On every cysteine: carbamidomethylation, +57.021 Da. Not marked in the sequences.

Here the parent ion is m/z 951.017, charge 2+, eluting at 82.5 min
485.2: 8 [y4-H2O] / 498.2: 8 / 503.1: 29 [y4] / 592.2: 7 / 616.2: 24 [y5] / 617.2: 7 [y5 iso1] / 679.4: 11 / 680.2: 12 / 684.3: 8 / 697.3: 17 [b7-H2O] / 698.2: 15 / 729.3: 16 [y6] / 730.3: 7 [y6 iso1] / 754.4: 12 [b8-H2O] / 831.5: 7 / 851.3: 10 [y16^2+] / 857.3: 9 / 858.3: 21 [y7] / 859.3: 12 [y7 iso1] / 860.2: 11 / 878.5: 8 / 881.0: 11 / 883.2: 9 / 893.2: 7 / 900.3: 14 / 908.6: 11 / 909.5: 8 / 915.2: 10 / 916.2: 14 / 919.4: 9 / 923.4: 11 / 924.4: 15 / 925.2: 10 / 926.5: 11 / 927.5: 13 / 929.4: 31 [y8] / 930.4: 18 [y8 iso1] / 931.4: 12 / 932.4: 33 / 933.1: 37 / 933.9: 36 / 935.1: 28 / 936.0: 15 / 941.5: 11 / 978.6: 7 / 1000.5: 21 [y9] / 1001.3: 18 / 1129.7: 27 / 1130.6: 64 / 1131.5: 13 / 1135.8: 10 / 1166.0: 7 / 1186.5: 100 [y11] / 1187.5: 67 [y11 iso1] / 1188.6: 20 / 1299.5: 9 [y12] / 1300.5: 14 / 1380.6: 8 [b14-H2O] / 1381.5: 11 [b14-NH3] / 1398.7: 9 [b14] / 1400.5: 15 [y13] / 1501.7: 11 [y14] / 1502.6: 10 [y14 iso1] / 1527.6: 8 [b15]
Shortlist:
1. AQSITTIGEAAELIENLK	very strong
Modified residues: none; Calculated monoisotopic mass: 1900.0153 Da; Matched intensity: 44%; Bonds covered: 12 of 17; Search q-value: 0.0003; Precursor neutral mass: 1900.019 Da; Order not fixed by the main ion series: A1-Q2, S3-I4, G8-E9, N16-K18

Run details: Enzyme used for proteolysis: trypsin. The technique used to fragment the peptides was CID. Fragment m/z values are accurate only to about 0.5.